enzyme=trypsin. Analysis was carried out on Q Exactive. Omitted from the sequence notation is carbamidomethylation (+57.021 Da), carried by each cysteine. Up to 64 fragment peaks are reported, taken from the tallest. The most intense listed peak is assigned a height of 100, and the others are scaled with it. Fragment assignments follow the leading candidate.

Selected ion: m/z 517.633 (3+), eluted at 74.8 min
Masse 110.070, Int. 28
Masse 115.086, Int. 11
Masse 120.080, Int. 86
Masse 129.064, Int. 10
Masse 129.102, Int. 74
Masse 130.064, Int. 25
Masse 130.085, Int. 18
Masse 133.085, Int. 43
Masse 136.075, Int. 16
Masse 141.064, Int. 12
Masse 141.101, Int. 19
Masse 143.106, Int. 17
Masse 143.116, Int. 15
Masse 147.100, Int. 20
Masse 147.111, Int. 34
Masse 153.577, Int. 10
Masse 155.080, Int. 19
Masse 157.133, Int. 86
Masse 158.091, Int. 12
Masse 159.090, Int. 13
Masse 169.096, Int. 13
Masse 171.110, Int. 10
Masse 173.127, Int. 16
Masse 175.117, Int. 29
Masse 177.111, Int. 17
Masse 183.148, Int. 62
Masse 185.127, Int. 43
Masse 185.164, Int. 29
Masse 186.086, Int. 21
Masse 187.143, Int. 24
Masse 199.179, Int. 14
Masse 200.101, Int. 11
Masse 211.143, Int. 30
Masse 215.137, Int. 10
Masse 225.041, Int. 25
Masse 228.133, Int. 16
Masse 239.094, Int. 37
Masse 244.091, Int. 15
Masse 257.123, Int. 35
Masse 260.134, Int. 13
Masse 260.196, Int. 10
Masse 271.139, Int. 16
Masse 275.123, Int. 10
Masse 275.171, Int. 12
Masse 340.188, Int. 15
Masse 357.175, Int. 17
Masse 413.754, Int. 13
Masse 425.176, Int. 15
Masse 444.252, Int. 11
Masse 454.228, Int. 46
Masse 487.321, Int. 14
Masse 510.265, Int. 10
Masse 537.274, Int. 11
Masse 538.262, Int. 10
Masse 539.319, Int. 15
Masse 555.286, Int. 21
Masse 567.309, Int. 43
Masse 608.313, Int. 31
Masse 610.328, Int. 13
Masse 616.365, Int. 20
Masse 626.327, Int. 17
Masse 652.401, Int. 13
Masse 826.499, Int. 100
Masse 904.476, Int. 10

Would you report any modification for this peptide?
No, none to report.

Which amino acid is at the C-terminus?
Lysine, written K.

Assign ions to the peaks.
147.111 is y1; 260.196 is y2; 187.143 is y3 2+; 487.321 is y4; 616.365 is y5; 826.499 is y7; 413.754 is y7 2+; 185.127 is b2; 555.286 is b7; 626.327 is b8; 129.102 is y1-H2O; 130.085 is y1-NH3; 537.274 is b7-H2O; 538.262 is b7-NH3; 608.313 is b8-H2O; 157.133 is a2; 186.086 is GGA internal; 228.133 is LGG internal; 257.123 is AGQ internal; 340.188 is PIE internal; 357.175 is IEN internal; 454.228 is PIEN internal; 567.309 is PIENL internal

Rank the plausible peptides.
ALGGAGQAVPIENLLK
Certainty: firm

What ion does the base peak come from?
Ion y7 is the peak at m/z 826.499: the last 7 residues (PIENLLK), charge 1+.

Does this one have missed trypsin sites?
Zero missed sites.

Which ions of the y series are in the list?
y1, y2, y3, y4, y5 and y7.